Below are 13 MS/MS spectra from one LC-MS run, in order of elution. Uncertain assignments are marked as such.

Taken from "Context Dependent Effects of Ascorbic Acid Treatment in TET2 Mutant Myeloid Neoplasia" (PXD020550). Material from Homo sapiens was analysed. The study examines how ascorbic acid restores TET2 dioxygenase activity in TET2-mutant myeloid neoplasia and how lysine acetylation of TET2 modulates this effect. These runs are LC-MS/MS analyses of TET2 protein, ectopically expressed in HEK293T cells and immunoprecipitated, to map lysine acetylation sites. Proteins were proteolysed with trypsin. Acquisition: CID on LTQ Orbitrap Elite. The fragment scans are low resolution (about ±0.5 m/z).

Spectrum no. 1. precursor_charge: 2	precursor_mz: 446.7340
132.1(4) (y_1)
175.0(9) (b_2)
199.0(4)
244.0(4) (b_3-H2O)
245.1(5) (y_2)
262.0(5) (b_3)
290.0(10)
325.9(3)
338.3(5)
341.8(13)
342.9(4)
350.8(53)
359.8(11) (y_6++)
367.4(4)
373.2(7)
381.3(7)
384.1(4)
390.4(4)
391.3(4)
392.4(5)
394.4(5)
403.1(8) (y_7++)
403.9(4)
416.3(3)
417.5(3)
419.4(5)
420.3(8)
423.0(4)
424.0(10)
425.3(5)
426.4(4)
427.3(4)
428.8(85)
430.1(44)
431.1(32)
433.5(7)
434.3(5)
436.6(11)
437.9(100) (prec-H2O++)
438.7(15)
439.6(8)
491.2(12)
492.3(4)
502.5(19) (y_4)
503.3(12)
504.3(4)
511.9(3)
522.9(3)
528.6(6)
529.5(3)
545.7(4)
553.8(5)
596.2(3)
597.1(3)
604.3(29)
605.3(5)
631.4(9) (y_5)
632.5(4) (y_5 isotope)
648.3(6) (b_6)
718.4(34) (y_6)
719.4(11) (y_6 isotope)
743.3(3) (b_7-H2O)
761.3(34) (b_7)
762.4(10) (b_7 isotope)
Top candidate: SSSEEKLL, 99%
Molecular formula: C37H65N9O16
Backbone bonds with an ion: 6 of 7

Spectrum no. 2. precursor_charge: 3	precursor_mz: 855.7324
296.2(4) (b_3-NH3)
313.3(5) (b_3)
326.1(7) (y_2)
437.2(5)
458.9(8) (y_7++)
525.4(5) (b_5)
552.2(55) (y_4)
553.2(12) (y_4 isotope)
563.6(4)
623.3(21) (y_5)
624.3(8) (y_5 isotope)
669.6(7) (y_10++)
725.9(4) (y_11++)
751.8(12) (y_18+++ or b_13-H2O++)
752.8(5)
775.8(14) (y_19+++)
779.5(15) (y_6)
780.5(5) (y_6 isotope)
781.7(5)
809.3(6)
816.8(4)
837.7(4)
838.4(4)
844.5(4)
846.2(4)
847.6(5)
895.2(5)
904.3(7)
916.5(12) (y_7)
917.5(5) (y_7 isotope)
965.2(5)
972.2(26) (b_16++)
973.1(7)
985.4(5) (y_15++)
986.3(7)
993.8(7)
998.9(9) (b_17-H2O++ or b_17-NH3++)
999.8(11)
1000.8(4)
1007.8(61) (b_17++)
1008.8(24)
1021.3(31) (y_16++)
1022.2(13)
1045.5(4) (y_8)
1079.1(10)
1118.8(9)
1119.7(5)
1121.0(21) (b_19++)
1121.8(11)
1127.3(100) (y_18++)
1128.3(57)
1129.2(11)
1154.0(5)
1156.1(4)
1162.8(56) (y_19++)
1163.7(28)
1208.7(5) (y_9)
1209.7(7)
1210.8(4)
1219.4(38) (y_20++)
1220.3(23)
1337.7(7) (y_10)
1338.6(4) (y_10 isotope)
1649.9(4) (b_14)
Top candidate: KLAPDAYNNQIEYEHRAPEC[Trioxidation]R, 85%; none of these, 15%
Molecular formula: C108H165N33O38S
Backbone bonds with an ion: 14 of 20

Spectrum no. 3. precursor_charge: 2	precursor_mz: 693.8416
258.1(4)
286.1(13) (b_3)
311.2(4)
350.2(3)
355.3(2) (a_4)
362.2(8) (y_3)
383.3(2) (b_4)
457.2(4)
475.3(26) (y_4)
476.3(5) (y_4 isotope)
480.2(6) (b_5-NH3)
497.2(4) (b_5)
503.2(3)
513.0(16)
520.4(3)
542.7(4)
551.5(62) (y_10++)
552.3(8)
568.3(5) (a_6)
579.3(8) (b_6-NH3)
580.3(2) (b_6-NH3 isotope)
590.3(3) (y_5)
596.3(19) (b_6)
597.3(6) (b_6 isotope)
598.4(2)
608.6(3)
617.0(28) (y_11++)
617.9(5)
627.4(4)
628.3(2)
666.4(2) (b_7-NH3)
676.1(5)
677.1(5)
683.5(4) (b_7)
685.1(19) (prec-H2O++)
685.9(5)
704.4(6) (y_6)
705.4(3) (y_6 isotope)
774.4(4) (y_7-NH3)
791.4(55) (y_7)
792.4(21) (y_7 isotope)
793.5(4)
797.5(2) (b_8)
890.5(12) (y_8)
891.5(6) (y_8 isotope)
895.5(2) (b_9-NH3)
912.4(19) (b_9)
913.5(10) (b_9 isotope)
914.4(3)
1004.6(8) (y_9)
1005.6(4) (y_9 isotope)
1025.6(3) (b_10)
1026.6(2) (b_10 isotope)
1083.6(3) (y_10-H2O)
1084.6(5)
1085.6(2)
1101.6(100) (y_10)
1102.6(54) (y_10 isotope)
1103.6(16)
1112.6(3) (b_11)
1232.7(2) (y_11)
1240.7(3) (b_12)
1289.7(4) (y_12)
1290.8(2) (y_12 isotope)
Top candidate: PGMPNVSNDLSQK, 90%
Molecular formula: C57H95N17O21S
Backbone bonds with an ion: 12 of 12

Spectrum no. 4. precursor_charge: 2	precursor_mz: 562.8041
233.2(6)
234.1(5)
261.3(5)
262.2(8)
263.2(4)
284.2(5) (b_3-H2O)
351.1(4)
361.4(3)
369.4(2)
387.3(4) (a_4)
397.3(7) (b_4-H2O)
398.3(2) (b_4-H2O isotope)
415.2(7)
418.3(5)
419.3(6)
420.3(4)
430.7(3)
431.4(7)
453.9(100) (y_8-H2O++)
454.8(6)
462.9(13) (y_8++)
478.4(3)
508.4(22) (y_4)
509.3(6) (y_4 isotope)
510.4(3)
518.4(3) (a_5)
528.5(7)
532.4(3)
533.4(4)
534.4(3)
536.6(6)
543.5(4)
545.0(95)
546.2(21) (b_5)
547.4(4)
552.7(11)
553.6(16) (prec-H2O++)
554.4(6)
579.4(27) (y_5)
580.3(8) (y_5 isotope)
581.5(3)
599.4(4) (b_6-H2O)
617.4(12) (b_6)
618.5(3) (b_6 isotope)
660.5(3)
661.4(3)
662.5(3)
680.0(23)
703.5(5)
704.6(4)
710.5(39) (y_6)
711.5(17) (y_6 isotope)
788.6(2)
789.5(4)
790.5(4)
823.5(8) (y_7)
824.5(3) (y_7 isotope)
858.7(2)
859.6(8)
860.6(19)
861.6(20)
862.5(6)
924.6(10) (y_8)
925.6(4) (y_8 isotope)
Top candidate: LSTLMAPTYK, 99%
Molecular formula: C51H85N11O15S
Backbone bonds with an ion: 5 of 9

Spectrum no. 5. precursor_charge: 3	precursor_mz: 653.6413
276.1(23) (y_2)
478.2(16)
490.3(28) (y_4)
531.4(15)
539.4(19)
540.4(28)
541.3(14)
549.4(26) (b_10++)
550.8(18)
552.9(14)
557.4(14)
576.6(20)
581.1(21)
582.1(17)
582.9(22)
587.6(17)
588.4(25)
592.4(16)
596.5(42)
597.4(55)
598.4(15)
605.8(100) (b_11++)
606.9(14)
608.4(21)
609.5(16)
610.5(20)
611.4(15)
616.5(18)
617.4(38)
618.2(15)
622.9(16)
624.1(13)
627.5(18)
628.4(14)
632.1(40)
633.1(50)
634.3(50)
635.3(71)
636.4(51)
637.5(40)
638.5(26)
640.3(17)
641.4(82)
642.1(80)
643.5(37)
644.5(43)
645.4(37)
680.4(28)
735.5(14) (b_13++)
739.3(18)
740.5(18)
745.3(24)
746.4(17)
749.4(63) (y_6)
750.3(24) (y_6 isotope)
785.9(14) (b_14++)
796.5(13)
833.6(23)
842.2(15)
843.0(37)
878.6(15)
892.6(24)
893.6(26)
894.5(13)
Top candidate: DLHNM[Oxidation]Q[Ammonia-loss]NGSTLVC[Carbamidomethyl]TLTR, 30%; DLHN[Ammonia-loss]M[Oxidation]QNGSTLVC[Carbamidomethyl]TLTR, 15%; DLHNM[Oxidation]QN[Ammonia-loss]GSTLVC[Carbamidomethyl]TLTR, 10%; none of these, 45%
Same sequence; the site is what is uncertain.

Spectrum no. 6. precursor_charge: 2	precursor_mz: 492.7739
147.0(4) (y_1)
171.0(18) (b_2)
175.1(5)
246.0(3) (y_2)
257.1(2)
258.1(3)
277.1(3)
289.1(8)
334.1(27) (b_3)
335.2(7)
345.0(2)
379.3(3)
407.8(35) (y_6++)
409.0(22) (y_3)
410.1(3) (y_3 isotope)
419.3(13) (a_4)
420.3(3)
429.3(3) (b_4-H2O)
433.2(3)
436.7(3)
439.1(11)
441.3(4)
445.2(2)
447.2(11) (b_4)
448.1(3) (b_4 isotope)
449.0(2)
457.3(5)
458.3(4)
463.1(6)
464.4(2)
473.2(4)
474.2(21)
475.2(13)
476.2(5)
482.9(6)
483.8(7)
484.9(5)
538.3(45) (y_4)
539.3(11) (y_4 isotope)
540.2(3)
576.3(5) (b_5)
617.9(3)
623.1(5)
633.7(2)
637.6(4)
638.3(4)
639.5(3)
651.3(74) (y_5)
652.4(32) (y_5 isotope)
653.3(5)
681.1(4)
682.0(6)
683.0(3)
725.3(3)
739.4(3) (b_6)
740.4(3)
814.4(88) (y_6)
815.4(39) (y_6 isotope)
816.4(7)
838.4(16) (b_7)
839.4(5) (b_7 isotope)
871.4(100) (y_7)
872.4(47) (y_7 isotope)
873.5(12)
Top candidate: IGYLEYVK, 99%
Molecular formula: C48H73N9O13
Backbone bonds with an ion: 7 of 7

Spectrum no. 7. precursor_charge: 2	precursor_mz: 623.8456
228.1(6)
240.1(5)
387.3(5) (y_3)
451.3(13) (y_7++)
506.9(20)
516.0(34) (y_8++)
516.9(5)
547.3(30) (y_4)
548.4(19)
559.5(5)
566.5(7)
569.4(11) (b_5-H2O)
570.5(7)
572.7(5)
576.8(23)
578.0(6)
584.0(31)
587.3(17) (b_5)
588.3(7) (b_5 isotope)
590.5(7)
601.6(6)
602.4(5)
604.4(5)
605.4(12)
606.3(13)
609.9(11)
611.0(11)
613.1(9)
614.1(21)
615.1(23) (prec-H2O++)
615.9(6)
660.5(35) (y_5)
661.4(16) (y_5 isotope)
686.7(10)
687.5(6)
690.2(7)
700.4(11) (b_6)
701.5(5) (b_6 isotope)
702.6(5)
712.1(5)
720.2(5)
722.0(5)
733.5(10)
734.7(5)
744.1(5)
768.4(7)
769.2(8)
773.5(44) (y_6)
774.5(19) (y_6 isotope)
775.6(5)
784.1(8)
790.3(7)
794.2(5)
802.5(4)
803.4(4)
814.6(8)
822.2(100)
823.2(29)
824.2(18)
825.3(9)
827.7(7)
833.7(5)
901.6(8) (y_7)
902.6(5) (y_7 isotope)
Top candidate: SEEKLLC[Carbamidomethyl]LVR, 99%
Molecular formula: C53H95N15O17S
Backbone bonds with an ion: 6 of 9

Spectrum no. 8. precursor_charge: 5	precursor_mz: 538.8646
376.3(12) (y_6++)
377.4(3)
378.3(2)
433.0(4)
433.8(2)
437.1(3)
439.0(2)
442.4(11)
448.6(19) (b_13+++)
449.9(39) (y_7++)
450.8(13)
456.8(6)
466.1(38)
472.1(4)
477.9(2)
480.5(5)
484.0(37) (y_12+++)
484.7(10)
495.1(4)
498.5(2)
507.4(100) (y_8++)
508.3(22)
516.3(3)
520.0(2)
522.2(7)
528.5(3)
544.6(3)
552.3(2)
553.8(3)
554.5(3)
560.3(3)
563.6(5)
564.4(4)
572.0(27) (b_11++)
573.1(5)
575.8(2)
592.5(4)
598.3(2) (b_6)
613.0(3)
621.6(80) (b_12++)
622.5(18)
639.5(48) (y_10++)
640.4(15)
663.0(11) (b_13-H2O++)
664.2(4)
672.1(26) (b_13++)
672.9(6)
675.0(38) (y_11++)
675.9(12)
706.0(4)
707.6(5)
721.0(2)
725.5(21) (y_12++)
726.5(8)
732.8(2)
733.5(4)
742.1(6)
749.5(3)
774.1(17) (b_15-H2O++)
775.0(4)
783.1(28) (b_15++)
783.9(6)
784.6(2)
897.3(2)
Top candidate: LGLKEGRPFSGVTAC[Trioxidation]LDFC[Carbamidomethyl]AHAHR, 40%; none of these, 60%

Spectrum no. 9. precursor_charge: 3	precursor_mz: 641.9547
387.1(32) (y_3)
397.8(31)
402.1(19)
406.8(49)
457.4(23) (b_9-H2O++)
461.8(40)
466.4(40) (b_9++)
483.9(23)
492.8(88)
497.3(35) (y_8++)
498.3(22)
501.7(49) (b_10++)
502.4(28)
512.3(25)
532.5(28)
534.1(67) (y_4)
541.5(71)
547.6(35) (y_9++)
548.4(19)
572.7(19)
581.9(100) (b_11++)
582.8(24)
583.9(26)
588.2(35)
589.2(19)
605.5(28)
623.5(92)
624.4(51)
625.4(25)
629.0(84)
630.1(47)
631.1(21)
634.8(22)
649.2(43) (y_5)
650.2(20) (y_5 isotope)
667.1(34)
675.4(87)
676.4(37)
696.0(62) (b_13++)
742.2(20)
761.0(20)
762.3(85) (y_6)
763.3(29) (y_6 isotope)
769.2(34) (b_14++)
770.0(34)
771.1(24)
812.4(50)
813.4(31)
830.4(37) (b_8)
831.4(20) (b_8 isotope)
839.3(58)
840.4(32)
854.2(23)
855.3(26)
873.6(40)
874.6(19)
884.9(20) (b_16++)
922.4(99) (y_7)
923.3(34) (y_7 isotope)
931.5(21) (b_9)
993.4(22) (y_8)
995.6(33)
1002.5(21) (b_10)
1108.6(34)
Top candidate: EGRPFSGVTAC[Carbamidomethyl]LDFC[Carbamidomethyl]AH, 99%
Molecular formula: C82H122N24O26S2
Backbone bonds with an ion: 8 of 16

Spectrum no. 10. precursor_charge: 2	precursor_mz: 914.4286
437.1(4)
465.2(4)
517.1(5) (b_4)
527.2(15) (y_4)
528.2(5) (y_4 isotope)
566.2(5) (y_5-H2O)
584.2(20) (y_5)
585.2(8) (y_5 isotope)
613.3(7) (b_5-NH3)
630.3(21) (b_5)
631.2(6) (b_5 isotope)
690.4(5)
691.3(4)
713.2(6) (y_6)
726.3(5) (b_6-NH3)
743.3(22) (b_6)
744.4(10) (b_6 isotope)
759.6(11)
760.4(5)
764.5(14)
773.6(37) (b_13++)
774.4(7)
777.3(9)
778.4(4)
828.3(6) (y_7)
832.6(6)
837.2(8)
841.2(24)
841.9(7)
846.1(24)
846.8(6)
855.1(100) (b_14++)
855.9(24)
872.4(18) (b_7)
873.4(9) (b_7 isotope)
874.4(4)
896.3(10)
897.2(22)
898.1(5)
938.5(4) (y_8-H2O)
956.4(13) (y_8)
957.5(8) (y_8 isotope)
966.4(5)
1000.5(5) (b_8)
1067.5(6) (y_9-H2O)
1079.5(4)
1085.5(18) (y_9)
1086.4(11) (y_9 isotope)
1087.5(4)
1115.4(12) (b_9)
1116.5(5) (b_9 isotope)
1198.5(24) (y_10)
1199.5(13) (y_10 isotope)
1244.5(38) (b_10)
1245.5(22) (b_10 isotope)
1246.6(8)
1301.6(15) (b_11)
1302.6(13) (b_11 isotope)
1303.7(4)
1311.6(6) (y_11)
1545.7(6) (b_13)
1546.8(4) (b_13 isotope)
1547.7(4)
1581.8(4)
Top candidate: C[Carbamidomethyl]VEQIIEKDEGPFYT, 99%
Molecular formula: C81H122N18O28S
Backbone bonds with an ion: 10 of 14

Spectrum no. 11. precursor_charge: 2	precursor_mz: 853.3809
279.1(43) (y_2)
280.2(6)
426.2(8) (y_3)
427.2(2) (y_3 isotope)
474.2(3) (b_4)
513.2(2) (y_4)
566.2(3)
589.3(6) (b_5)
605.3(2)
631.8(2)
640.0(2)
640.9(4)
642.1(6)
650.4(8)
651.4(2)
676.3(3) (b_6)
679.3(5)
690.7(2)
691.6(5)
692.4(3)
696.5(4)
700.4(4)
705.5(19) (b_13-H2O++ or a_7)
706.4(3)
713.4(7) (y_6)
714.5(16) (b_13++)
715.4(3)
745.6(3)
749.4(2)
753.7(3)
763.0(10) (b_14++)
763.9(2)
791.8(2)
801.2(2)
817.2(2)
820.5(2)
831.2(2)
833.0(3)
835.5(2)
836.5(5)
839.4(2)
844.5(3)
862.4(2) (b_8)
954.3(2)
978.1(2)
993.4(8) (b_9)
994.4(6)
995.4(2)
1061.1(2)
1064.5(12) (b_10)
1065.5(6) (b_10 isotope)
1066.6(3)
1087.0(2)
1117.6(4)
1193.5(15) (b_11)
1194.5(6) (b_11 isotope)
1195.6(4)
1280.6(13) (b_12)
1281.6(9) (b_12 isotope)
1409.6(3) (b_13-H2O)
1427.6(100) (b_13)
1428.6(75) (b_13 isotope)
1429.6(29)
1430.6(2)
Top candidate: ARFVDSGEMAESFPY, 99%
Molecular formula: C76H108N18O25S
Backbone bonds with an ion: 10 of 14

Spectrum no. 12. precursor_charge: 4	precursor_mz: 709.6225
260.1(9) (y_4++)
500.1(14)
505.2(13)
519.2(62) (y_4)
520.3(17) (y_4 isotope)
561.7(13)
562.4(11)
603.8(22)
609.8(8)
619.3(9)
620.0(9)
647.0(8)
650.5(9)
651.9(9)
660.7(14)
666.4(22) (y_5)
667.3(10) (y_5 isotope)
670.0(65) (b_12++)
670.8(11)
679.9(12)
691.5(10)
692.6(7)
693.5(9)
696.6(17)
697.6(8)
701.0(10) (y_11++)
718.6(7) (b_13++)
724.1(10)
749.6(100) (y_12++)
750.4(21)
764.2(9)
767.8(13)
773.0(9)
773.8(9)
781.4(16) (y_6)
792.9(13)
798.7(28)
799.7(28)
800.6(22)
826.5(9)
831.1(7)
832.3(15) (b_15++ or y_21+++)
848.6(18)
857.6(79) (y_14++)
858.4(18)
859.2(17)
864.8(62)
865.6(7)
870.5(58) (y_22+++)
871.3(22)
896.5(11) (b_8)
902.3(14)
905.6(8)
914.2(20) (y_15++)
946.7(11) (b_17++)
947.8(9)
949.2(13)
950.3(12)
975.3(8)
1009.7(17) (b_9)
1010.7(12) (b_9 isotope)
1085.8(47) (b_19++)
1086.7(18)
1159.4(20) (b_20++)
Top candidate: LLDTPIKN[Deamidated]LLDTPVKTQYDFPSC[Carbamidomethyl]R, 90%
Molecular formula: C127H203N31O40S
Backbone bonds with an ion: 10 of 23

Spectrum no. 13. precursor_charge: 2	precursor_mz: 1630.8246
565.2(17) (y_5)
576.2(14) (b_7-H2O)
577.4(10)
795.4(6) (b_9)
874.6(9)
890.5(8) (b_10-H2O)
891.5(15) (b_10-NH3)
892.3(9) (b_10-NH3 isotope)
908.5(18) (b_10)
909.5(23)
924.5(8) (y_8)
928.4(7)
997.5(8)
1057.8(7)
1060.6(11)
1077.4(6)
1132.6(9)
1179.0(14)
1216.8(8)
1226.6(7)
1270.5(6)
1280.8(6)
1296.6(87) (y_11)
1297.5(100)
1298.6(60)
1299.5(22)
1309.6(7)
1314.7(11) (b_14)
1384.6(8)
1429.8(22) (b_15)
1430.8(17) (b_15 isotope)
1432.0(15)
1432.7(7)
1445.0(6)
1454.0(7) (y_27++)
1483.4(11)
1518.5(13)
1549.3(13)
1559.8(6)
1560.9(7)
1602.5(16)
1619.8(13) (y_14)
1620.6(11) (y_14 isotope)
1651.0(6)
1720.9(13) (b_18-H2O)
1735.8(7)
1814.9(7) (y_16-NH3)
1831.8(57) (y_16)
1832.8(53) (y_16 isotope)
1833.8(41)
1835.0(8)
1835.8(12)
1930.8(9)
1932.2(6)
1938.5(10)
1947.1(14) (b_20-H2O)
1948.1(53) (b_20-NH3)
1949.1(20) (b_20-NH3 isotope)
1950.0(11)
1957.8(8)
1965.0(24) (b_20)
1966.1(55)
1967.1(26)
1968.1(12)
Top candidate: LIAGPAANSLPPIVDPDPLIPC[Carbamidomethyl]DLMDGRDAF, 90%
Molecular formula: C145H230N36O45S2
Backbone bonds with an ion: 9 of 30